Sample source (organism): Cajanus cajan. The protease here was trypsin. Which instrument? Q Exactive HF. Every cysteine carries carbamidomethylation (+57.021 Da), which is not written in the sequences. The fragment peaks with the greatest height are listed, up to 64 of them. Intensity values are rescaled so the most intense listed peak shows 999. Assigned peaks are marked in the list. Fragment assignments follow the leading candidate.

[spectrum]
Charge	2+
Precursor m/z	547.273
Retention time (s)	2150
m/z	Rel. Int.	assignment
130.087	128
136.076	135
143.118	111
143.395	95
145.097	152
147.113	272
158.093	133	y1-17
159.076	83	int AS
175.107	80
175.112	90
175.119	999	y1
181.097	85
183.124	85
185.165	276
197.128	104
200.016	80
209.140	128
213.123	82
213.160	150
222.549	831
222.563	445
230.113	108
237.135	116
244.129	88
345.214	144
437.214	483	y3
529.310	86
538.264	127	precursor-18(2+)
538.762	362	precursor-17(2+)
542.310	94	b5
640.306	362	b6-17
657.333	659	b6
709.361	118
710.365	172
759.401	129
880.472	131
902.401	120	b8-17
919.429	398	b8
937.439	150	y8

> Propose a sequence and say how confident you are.
RASLNDFDR (95%)

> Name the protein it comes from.
60S ribosomal protein L14 (KK1_007374, A0A151U5Z6), residues 97 to 105.